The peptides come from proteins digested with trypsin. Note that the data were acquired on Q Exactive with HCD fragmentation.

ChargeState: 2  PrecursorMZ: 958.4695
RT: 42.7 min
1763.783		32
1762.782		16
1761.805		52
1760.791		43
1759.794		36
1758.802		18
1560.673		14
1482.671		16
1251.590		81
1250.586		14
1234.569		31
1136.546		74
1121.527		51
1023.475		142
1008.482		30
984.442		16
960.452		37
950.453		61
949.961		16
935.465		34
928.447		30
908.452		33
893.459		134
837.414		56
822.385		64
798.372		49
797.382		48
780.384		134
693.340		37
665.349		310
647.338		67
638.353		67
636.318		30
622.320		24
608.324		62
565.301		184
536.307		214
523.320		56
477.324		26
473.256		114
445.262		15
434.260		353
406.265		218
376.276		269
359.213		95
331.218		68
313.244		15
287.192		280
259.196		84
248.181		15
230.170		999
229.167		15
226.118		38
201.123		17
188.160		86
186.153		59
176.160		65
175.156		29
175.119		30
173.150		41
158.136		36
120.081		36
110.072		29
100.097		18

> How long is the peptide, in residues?
Its length is 13 residues.

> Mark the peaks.
376.276 is y1 | 536.307 is y2 | 665.349 is y3 | 893.459 is y5 | 1008.482 is y6 | 1250.586 is y9 | 1482.671 is y11 | 287.192 is b1 | 434.260 is b2 | 565.301 is b3 | 780.384 is b5 | 837.414 is b6 | 908.452 is b7 | 1023.475 is b8 | 1251.590 is b10 | 647.338 is y3-H2O | 1234.569 is b10-NH3 | 259.196 is a1 | 406.265 is a2 | 949.961 is prec-NH3++ | 120.081 is imm F | 230.170 is whole tag

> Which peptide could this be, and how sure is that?
* [TMT6plex]-GFMTNGADIDEC[Carbamidomethyl]K[TMT6plex] (prob. 0.99)